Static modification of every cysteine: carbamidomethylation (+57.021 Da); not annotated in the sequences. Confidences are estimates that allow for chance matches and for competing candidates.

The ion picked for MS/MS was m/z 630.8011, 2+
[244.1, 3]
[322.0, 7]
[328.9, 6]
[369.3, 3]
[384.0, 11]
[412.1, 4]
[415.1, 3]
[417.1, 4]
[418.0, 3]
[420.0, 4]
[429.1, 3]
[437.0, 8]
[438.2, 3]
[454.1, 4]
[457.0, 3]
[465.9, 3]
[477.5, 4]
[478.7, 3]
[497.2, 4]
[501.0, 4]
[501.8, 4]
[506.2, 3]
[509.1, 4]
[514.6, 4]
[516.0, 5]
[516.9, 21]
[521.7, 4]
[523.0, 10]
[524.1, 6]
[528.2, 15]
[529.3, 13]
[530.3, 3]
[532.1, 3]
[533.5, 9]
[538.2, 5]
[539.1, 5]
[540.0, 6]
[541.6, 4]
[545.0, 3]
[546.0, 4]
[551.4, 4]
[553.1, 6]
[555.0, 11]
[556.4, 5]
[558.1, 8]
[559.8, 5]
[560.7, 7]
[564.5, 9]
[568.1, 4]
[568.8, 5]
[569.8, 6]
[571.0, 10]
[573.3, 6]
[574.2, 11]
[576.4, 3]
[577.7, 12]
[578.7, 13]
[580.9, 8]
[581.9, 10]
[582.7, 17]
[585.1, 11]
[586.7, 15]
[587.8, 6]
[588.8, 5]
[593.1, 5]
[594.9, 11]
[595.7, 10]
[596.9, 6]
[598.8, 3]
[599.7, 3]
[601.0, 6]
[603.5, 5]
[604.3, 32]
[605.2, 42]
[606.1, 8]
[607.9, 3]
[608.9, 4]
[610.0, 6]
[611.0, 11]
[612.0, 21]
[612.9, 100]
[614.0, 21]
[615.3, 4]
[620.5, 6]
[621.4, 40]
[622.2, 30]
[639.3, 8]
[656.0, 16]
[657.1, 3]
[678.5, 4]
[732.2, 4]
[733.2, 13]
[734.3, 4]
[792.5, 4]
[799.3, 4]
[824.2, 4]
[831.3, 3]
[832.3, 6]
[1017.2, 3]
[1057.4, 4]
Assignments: 322.0 y2 +FR, 437.0 y3 +N[+0.9840], 605.2 y5 +PA, 733.2 y6 +Q, 832.3 y7 +V, 429.1 b4, 528.2 b5 +V, 656.0 b6 +Q, 824.2 b8 +PA, 412.1 b4-NH3, 639.3 b6-NH3, 621.4 p-H2O++, 438.2 y3 M+1, 606.1 y5 M+1, 657.1 b6 M+1, 734.3 y6 M+1
Shortlist:
* NEGQVQPAN[+0.9840]FR, 0.90
Modifications: deamidation on N9
Elemental formula: C53H81N17O19
Monoisotopic mass: 1259.5895 Da
Precursor mass error: -1.4 ppm
Bonds covered: 5 of 10
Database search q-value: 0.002
Residues whose order the peaks leave open: N1-Q4, P7-A8, F10-R11

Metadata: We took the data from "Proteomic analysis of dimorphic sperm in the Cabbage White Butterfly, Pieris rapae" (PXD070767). The sample under study is from Pieris rapae rapae. Enzyme: trypsin. The spectra come from Orbitrap Fusion Lumos, and fragmentation was by CID. Fragments were measured at unit resolution, so match them within 0.5 m/z.